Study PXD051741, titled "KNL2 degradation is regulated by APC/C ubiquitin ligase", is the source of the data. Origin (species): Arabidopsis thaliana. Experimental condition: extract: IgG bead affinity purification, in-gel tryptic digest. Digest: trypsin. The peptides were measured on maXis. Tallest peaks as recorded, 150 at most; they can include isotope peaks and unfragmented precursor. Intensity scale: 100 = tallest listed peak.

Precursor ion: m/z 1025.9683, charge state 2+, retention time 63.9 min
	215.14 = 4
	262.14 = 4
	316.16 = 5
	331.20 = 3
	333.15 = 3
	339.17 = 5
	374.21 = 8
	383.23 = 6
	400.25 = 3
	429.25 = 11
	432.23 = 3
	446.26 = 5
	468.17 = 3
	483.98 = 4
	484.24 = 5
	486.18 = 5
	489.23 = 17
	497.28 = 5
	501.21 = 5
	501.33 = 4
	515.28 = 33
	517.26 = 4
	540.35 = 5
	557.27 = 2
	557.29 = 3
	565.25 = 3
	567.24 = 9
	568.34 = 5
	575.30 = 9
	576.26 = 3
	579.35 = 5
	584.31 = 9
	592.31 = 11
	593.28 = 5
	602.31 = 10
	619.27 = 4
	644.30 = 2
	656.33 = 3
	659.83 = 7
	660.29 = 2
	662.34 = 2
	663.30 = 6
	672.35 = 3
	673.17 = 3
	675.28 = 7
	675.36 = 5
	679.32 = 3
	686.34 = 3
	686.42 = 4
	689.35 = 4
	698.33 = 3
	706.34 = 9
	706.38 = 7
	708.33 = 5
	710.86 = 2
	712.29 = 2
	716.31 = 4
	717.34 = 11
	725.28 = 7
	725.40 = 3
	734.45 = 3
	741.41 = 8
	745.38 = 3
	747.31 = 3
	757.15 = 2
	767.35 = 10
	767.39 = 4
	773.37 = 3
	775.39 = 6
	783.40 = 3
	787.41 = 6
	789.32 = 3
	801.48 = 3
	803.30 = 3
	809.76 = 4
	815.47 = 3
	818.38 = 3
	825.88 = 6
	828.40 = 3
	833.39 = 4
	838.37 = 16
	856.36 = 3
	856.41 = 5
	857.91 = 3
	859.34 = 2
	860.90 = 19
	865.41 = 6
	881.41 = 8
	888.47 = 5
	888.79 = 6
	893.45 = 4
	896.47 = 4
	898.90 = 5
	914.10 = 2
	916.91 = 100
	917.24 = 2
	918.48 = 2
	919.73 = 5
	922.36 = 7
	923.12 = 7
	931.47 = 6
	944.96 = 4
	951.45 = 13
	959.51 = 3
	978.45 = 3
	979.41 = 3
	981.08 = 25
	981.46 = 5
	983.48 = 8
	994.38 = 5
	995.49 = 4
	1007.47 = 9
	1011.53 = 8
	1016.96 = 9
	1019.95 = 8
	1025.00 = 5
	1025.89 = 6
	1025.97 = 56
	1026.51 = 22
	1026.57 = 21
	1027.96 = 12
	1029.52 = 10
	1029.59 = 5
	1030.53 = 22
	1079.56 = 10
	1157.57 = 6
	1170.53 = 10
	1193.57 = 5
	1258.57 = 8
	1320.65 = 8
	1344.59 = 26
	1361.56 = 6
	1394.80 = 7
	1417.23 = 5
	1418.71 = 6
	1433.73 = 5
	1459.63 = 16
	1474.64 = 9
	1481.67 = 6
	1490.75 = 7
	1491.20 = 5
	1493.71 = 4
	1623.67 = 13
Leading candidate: AFPLYDSSYDSVMEAIDK (99%)
Modifications: none | Monoisotopic mass: 2049.9241 Da | Mass error: -1.0 ppm | Backbone bonds with an ion: 11 of 17 | Measured neutral mass: 2049.922 Da | Order not fixed by the main ion series: A1-F2, D10-V12, A15-I16, D17-K18
Fragment assignments: y16++ = 916.91, precursor++ = 1025.97, y12 = 1344.59, int(PLYD) = 489.23, y13 = 1459.63, b4 = 429.25, b5 = 592.31, y10 = 1170.53, y5 = 575.30, precursor-H2O++ = 1016.96, y6 = 706.34, y9 = 1007.47, b8 = 881.41, y7-H2O = 787.41, int(PLYDSS) = 663.30, y4 = 446.26, b3 = 316.16, y2 = 262.14, int(PLYDS) = 576.26, y5-H2O = 557.29